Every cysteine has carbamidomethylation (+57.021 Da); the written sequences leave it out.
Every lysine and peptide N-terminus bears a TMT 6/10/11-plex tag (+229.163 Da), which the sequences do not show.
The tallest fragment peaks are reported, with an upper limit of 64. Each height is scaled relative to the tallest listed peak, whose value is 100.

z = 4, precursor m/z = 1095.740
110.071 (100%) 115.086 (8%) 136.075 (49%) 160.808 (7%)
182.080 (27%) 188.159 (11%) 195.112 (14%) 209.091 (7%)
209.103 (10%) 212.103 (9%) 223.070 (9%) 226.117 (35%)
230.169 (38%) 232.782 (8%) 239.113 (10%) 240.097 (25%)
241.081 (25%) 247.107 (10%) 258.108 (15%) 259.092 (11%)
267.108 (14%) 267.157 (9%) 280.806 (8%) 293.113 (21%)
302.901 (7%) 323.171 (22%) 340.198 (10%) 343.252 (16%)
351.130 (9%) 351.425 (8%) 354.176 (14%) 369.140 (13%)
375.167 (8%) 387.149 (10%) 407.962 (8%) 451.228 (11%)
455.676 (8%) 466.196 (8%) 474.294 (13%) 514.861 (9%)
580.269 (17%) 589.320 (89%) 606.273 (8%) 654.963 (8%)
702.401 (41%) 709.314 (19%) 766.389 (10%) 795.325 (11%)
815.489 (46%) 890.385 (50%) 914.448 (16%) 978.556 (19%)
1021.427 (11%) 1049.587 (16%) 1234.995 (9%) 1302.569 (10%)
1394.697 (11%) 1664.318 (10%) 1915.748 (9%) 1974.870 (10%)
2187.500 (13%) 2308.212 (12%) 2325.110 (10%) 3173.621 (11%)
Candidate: LMDILYASEEHEGHTEEPEAEEQAHEQQPPQQEEY
Assignment confidence: probable
Modifications: only the fixed ones
Molecular formula: C184[13C]4H276N47[15N]O71S
Share of listed intensity explained: 73%
Cleavages seen: 11 of 34
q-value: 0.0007
Protein's organism: Homo sapiens
Neutral mass: 4378.931 Da
Peaks accounted for:
110.071 (100%)(H immonium) 115.086 (8%)(unassigned) 136.075 (49%)(Y immonium) 160.808 (7%)(unassigned)
182.080 (27%)(y1) 188.159 (11%)(unassigned) 195.112 (14%)(int. PP) 209.091 (7%)(unassigned)
209.103 (10%)(int. AH) 212.103 (9%)(unassigned) 223.070 (9%)(unassigned) 226.117 (35%)(int. QP)
230.169 (38%)(whole tag) 232.782 (8%)(unassigned) 239.113 (10%)(int. HT) 240.097 (25%)(int. EQ-H2O)
241.081 (25%)(int. EE-H2O) 247.107 (10%)(unassigned) 258.108 (15%)(int. EQ) 259.092 (11%)(int. EE)
267.108 (14%)(int. EH) 267.157 (9%)(unassigned) 280.806 (8%)(unassigned) 293.113 (21%)(y2-H2O)
302.901 (7%)(unassigned) 323.171 (22%)(int. QPP) 340.198 (10%)(unassigned) 343.252 (16%)(b1)
351.130 (9%)(unassigned) 351.425 (8%)(unassigned) 354.176 (14%)(int. QQP) 369.140 (13%)(int. EEQ-H2O)
375.167 (8%)(unassigned) 387.149 (10%)(int. EEQ) 407.962 (8%)(unassigned) 451.228 (11%)(int. QQPP)
455.676 (8%)(unassigned) 466.196 (8%)(unassigned) 474.294 (13%)(b2) 514.861 (9%)(unassigned)
580.269 (17%)(int. PPQQE) 589.320 (89%)(b3) 606.273 (8%)(unassigned) 654.963 (8%)(unassigned)
702.401 (41%)(b4) 709.314 (19%)(int. PPQQEE) 766.389 (10%)(b11++) 795.325 (11%)(unassigned)
815.489 (46%)(b5) 890.385 (50%)(y7) 914.448 (16%)(unassigned) 978.556 (19%)(b6)
1021.427 (11%)(unassigned) 1049.587 (16%)(b7) 1234.995 (9%)(unassigned) 1302.569 (10%)(unassigned)
1394.697 (11%)(b10) 1664.318 (10%)(unassigned) 1915.748 (9%)(unassigned) 1974.870 (10%)(unassigned)
2187.500 (13%)(unassigned) 2308.212 (12%)(unassigned) 2325.110 (10%)(unassigned) 3173.621 (11%)(unassigned)

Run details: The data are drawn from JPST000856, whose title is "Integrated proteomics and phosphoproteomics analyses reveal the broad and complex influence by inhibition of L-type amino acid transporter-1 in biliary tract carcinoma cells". The sample was taken from Homo sapiens. Sample details: strain: KKU-100; material: biliary tract cancer cells; extract: whole proteome. Enzyme used for proteolysis: trypsin. What were the spectra measured on? Q Exactive.